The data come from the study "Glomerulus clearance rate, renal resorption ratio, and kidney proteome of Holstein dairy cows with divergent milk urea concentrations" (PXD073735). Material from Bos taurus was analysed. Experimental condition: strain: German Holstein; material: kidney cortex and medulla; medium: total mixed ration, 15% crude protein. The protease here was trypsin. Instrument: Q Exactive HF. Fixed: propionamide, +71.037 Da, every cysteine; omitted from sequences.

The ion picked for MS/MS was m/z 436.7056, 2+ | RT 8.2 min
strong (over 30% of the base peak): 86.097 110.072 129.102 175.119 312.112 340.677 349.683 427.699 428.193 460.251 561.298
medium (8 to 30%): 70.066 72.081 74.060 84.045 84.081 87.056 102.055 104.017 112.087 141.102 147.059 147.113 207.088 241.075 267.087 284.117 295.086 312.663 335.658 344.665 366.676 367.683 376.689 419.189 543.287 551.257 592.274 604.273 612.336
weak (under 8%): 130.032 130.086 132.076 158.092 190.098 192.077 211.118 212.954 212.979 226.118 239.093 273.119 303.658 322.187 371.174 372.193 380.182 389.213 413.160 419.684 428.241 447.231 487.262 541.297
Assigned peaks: 72.081 [immonium V]; 74.060 [immonium T]; 110.072 [immonium H]; 112.087 [immonium R-NH3]; 147.059 [a1]; 158.092 [y1-NH3]; 175.119 [y1]; 273.119 [y2-NH3]; 284.117 [a2]; 312.112 [b2]; 340.677 [y6-H2O++]; 349.683 [y6++]; 389.213 [y3]; 413.160 [b3]; 427.699 [p-H2O++]; 428.193 [p-NH3++]; 460.251 [y4]; 543.287 [y5-H2O]; 561.298 [y5]
Interpretation: CHTAVDR
Confidence: 0.95
Modified residues: only the fixed ones
Calculated mass: 871.3970 Da
Error: -0.4 ppm
Share of listed intensity explained: 55%
Bonds covered: 5 of 6
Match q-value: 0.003